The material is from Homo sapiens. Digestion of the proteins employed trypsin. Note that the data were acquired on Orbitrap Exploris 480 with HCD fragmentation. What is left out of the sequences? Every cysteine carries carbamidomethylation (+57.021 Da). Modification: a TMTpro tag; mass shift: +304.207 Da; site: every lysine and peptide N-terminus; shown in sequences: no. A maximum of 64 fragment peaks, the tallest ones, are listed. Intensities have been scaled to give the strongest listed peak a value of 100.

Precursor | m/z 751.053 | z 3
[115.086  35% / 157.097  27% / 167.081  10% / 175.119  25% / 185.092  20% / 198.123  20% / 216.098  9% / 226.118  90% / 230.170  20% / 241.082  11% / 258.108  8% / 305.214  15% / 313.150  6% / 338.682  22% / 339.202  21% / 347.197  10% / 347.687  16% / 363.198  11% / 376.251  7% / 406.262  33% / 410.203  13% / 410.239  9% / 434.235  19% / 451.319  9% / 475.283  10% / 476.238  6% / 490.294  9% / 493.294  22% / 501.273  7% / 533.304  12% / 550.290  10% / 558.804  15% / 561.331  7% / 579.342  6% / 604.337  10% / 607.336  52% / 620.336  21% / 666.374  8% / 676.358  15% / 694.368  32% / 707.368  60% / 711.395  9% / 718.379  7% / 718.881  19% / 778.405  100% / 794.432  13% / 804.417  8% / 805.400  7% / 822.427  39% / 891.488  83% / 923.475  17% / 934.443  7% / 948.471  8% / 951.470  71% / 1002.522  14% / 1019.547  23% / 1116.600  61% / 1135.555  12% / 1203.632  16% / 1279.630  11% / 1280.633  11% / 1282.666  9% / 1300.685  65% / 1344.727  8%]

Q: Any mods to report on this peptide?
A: No modification to report.

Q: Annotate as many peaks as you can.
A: y1 +R (175.119) | y3 +ST (363.198) | y4 +A (434.235) | y5 +V (533.304) | y6 +S (620.336) | y7 +S (707.368) | y8 +A (778.405) | y9 +L (891.488) | y10 +Q (1019.547) | y11 +P (1116.600) | y11^2 (558.804) | y12 +S (1203.632) | y13 +P (1300.685) | b1 +T (406.262) | b2 +S (493.294) | b3 +N (607.336) | b4 +S (694.368) | b5 +Q (822.427) | b6 +E (951.470) | b8 +PS (1135.555) | y10-NH3 (1002.522) | y10-H2O^2 (501.273) | y11-NH3^2 (550.290) | y13-H2O (1282.666) | b2-H2O (475.283) | b4-H2O (676.358) | b5-H2O (804.417) | b5-NH3 (805.400) | b6-NH3 (934.443) | a3 (579.342) | a4 (666.374) | a5 (794.432) | a6 (923.475) | internal-PS-CO (157.097) | internal-PS-H2O (167.081) | internal-PS (185.092) | internal-PQ-CO (198.123) | internal-SQ (216.098) | internal-PQ (226.118) | internal-QE (258.108) | internal-SPQ (313.150) | internal-PQL (339.202) | internal-PSPQ (410.203) | internal-PQLA (410.239) | tag ion (305.214)

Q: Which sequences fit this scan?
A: TSNSQEPSPQLASSVASTR, 0.99

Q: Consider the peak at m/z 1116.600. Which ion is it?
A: Assignment for m/z 1116.600: y11, i.e. the last 11 residues (PQLASSVASTR), charge 1+.

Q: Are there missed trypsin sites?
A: It has none.

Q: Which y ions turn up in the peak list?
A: y1, y3, y4, y5, y6, y7, y8, y9, y10, y11, y12 and y13.